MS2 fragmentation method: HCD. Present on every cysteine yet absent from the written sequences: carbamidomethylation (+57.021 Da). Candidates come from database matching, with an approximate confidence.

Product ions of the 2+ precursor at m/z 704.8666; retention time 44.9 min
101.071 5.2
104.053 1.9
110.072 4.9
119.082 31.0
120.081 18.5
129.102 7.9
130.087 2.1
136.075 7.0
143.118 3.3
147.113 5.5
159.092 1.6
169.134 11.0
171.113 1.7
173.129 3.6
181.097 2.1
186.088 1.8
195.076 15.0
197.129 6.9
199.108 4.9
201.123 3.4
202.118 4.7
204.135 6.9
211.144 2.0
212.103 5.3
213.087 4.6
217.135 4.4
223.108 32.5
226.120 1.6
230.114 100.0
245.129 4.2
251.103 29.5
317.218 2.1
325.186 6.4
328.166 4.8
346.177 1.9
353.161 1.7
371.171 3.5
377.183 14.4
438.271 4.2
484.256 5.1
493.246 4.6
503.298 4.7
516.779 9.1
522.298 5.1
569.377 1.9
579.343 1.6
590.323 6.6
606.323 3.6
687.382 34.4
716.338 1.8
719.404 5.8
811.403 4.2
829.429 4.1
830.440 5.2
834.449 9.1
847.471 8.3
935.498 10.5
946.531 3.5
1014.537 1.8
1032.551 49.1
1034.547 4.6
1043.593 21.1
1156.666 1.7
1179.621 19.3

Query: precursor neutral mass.
In daltons, 1407.719, from (m/z − 1.00728) × 2.

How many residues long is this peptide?
Residues: 12.

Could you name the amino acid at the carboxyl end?
Lysine, K.

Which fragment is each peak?
147.113: y1
204.135: y2
317.218: y3
503.298: y4
687.382: y6
834.449: y7
935.498: y8
1032.551: y9
516.779: y9 2+
1179.621: y10
230.114: b2
377.183: b3
129.102: y1-H2O
130.087: y1-NH3
1014.537: y9-H2O
212.103: b2-H2O
213.087: b2-NH3
202.118: a2
143.118: LG-CO internal
171.113: LG internal
181.097: PT-H2O internal
199.108: PT internal
217.135: FP-CO internal
245.129: FP internal
328.166: FPT-H2O internal
346.177: FPT internal
353.161: PSW-H2O internal
371.171: PSW internal
484.256: PSWL internal
716.338: PTFPSW internal
101.071: Imm-Q
120.081: Imm-F
159.092: Imm-W

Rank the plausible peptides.
TQFPTFPSWLGK (prob. 99%)
Likely interfering peptide: SYLPVQLLASGMK (2+, m/z 703.89): b2 251.103, y5 493.246, y6 606.323, y8 847.471, y10 1043.593